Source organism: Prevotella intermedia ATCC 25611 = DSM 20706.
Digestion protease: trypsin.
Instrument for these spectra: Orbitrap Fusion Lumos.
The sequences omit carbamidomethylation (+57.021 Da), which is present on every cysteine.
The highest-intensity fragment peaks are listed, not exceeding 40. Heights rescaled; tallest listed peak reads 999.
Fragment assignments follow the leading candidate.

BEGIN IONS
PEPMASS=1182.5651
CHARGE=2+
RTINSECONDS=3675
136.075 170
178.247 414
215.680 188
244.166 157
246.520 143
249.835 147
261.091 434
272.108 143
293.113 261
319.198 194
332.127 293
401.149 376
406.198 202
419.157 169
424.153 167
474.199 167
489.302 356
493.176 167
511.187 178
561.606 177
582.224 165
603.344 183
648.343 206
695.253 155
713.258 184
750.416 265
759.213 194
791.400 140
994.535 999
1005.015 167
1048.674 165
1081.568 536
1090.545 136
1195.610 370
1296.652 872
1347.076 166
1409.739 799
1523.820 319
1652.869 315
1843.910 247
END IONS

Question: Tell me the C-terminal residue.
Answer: K, lysine.

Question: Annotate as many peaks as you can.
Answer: y3 +TAK = 319.198; y5 +GL = 489.302; y6 +N = 603.344; y7 +F = 750.416; y9 +PF = 994.535; y10 +S = 1081.568; y11 +N = 1195.610; y12 +T = 1296.652; y13 +L = 1409.739; b2 +ME = 261.091; b3 +A = 332.127; b4 +S = 419.157; b6 +MY = 713.258; b4-H2O = 401.149; b6-H2O = 695.253; int(YE) = 293.113; int(YEI) = 406.198; int(MYE) = 424.153; int(SMYE) = 511.187; Imm-Y = 136.075

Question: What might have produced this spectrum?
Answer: MEASMYEILTNSPFFNGLTAK (99%)

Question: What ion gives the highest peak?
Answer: Ion y9 is the peak at m/z 994.535: the last 9 residues (PFFNGLTAK), charge 1+.

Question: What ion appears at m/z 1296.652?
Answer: The signal at m/z 1296.652 is annotated y12: the last 12 residues (TNSPFFNGLTAK), charge 1+.

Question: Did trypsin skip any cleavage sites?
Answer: None present.